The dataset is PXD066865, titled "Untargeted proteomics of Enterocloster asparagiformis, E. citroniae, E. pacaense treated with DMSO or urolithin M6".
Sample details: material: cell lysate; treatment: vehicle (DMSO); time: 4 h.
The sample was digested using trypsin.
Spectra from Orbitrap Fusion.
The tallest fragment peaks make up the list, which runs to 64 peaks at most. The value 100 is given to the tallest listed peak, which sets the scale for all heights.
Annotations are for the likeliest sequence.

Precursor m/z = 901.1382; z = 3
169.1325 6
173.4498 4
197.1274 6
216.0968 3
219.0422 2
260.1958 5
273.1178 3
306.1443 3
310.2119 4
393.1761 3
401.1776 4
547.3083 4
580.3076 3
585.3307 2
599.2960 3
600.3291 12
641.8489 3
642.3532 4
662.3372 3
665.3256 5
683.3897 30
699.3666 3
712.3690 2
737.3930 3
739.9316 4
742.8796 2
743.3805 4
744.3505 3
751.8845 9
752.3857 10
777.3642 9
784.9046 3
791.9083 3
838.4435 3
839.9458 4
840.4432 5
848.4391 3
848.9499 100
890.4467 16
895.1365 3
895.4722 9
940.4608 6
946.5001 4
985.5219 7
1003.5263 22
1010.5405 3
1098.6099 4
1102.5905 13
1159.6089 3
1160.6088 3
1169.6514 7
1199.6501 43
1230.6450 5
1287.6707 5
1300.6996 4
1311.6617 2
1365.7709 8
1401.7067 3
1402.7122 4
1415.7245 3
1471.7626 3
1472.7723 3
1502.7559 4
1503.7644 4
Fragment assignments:
- 169.1325: internal PV-CO
- 197.1274: internal PV
- 216.0968: internal NT
- 260.1958: y2
- 273.1178: internal GNT
- 306.1443: b3
- 310.2119: internal PVI
- 393.1761: b4
- 547.3083: y5
- 580.3076: b13(2+)
- 600.3291: y11(2+)
- 641.8489: y12-H2O(2+)
- 642.3532: y12-H2O(2+)+i
- 662.3372: y6
- 665.3256: b7
- 699.3666: y13-NH3(2+)
- 742.8796: b17-H2O(2+)
- 743.3805: b17-H2O(2+)+i
- 751.8845: b17(2+)
- 752.3857: b17(2+)+i
- 777.3642: y7
- 890.4467: y8
- 895.1365: prec-H2O(3+)
- 895.4722: prec-NH3(3+)
- 946.5001: b10
- 1003.5263: b11
- 1010.5405: y21-NH3(2+)
- 1102.5905: b12
- 1159.6089: b13
- 1160.6088: b13+i
- 1199.6501: y11
- 1230.6450: b14
- 1287.6707: b15
- 1300.6996: y12
- 1401.7067: b16
- 1402.7122: b16+i
- 1471.7626: y14
- 1472.7723: y14+i
- 1502.7559: b17
- 1503.7644: b17+i
Peptide: AAYSSGKPALGVGAGNTPVIIDDTADIK, probability 99%
Modifications: none; Elemental formula: C118H193N31O41; Mass error: -1.6 ppm; Matched intensity: 54%; Backbone bonds with an ion: 16 of 27; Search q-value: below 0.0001; Protein: Aldehyde-alcohol dehydrogenase (CLOSTASPAR_00305, C0CTK7); Protein positions: 214-241; Organism: [Clostridium] asparagiforme; Observed mass: 2700.393 Da; Order not shown by the fragments: A1-Y3, S5-K7, P8-L10, P18-I20, T24-D26, I27-K28